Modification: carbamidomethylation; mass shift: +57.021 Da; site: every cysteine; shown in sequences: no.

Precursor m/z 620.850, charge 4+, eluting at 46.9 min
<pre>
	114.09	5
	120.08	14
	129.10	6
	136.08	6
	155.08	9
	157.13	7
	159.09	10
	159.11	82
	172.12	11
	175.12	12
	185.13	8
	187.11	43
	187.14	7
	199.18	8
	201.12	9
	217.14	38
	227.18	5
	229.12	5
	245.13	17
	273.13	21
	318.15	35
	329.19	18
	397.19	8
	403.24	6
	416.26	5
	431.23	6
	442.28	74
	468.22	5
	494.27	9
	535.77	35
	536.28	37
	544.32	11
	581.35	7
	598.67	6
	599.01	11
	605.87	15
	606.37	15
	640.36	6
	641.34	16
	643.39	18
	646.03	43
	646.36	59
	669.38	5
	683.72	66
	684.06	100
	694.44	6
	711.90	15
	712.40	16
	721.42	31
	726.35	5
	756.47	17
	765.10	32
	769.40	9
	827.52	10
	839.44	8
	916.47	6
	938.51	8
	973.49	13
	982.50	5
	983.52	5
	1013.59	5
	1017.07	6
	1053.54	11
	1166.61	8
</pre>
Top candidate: SVMIIAATNRPDVLDTALLRPGR via the M+1 peak
Assignment confidence: probable, 85%
Modified residues: none
Formula: C107H187N33O32S
Theoretical neutral mass: 2478.3741 Da
Protein match: ATPase family gene 2 protein homolog B (AFG2B, Q9BVQ7)
Location: 621-643
Protein's organism: Homo sapiens
Precursor neutral mass: 2479.371 Da (M+1 peak)
Residues whose order the peaks leave open: S1-V2, T8-R10, P11-D12, V13-D15, T16-R20, P21-G22
Fragment matches: 155.08 [internal-PG], 157.13 [internal-IA-CO], 159.11 [a2], 175.12 [y1], 185.13 [internal-IA], 187.11 [b2], 199.18 [internal-II-CO], 201.12 [internal-LD-CO], 217.14 [internal-MI-CO], 227.18 [internal-II], 229.12 [internal-LD], 245.13 [internal-MI], 318.15 [b3], 329.19 [y3], 403.24 [a4], 431.23 [b4], 442.28 [y8++], 544.32 [b5], 581.35 [y5-NH3], 598.67 [y16+++], 599.01 [y16+++ M+1], 605.87 [y11++], 606.37 [y11++ M+1], 646.03 [y18+++], 646.36 [y18+++ M+1], 683.72 [y19+++], 684.06 [y19+++ M+1], 694.44 [y6-NH3], 711.90 [y13++], 712.40 [y13++ M+1], 721.42 [y20+++], 765.10 [y21+++]

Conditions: The sample under study is from Homo sapiens. Proteins were digested with trypsin. Peptides were fragmented with HCD.